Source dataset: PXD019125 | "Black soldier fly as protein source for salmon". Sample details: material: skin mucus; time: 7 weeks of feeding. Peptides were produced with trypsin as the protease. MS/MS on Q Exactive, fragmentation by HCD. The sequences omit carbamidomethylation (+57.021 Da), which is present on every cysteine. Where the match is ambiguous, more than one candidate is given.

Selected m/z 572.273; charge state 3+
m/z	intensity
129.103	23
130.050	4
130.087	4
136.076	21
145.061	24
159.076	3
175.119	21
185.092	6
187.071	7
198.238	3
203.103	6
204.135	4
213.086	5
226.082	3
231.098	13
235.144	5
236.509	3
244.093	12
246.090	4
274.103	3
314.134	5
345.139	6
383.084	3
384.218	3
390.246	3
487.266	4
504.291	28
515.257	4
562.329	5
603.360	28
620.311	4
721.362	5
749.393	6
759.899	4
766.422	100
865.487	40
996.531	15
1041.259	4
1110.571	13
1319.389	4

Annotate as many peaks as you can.
175.12 = y1, 390.25 = y3, 504.29 = y4, 603.36 = y5, 766.42 = y6, 865.49 = y7, 996.53 = y8, 1110.57 = y9, 620.31 = y10^2, 721.36 = y12^2, 145.06 = b2, 274.10 = b3, 487.27 = y4-NH3, 749.39 = y6-NH3, 159.08 = internal GE-CO, 185.09 = internal TT-H2O, 187.07 = internal GE, 203.10 = internal TT, 213.09 = internal ET-H2O, 226.08 = internal EN-H2O, 231.10 = internal ET, 244.09 = internal EN, 246.09 = internal NM, 345.14 = internal TEN, 136.08 = immonium Y

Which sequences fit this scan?
* SGETTENMVYVNSKR | confident

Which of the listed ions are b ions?
b2 and b3.

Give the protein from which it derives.
Intestinal mucin-like protein (LOC106591145, A0ABM3CIE7), residues 385 to 399.

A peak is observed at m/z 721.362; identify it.
The ion observed at m/z 721.362 is y12^2. It represents the last 12 residues (TTENMVYVNSKR), charge 2+.